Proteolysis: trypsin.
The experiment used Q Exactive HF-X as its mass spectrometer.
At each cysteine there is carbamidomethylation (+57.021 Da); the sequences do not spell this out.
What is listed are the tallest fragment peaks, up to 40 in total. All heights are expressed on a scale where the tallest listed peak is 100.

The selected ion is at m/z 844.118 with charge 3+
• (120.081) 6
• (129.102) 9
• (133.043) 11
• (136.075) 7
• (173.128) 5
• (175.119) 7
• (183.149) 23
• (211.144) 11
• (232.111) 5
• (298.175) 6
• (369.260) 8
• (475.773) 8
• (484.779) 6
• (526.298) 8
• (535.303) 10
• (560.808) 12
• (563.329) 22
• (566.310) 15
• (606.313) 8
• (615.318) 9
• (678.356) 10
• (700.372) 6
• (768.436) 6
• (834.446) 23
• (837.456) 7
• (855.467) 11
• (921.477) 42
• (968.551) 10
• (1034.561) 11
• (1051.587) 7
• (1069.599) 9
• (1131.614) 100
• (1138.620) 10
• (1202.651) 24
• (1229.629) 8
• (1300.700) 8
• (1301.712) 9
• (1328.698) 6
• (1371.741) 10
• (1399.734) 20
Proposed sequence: VLRPGSSASLTCVAPLSGVDFQLR
Estimated confidence: 0.99
PTMs: only the fixed ones
Formula: C110H184N32O34S
Intensity explained: 91%
Bonds covered: 14 of 23
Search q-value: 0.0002
Precursor neutral mass: 2529.332 Da
Peak identities:
m/z 1131.614: y10+
m/z 921.477: y8+
m/z 1202.651: y11+
m/z 834.446: y7+
m/z 183.149: int. PL-CO
m/z 563.329: y4+
m/z 1399.734: b14+
m/z 566.310: y10++
m/z 211.144: int. PL
m/z 1034.561: y9+
m/z 855.467: b9+
m/z 133.043: immonium C(cam)
m/z 1371.741: a14+
m/z 678.356: y5+
m/z 535.303: b11++
m/z 968.551: b10+
m/z 615.318: b12++
m/z 1301.712: y12+
m/z 1069.599: b11+
m/z 1300.700: a13+
m/z 369.260: b3+
m/z 526.298: b11-H2O++
m/z 1229.629: b12+
m/z 606.313: b12-H2O++
m/z 475.773: b10-H2O++
m/z 175.119: y1+
m/z 1051.587: b11-H2O+
m/z 837.456: b9-H2O+
m/z 120.081: immonium F
m/z 298.175: int. PLS
m/z 484.779: b10++
m/z 1328.698: b13+
m/z 700.372: b14++
m/z 768.436: b8+